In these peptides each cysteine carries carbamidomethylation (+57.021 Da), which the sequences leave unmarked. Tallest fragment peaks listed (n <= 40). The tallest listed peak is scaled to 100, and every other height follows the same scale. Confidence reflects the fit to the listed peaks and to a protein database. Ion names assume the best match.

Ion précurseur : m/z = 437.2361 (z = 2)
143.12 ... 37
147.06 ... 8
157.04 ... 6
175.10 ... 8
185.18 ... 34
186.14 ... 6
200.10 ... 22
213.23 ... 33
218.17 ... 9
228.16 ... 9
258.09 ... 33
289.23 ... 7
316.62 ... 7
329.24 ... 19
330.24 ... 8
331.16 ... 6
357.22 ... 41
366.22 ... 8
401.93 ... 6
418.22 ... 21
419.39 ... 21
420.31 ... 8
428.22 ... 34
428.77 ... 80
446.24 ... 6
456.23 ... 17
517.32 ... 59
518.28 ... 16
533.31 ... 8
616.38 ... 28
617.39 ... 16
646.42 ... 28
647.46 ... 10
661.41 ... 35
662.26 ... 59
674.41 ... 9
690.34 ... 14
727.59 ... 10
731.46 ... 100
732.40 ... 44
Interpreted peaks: y1 +K (147.06); y2 +A (218.17); y3 +A (289.23); y4 +E (418.22); y5 +V (517.32); y6 +V (616.38); y7 +D (731.46); y7^2+ (366.22); y8^2+ +A (401.93); b2 +AA (143.12); b3 +D (258.09); b4 +V (357.22); b5 +V (456.23); y2-H2O (200.10); a4 (329.24); prec-H2O^2+ (428.22); y5 M+1 (518.28); y7 M+1 (732.40)
Best match: AADVVEAAK - 99%
PTMs: none; Calculated monoisotopic mass: 872.4603 Da; Cleavages seen: 8 of 8; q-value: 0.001; Source protein: NADP-dependent oxidoreductase domain-containing protein (AB1Y20_017260, A0AB34JLK4); Position in protein: 137-145; Taxon: Prymnesium parvum

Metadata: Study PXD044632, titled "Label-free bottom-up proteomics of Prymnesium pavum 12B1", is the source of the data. Material from Prymnesium parvum was analysed. Conditions of this sample: strain: 12B1; material: lyophilized cell pellet; extract: tryptic peptides (urea/SDS lysate). Digest: trypsin. Precursors were fragmented using CID; instrument: Orbitrap Fusion. Fragment tolerance: 0.5 m/z.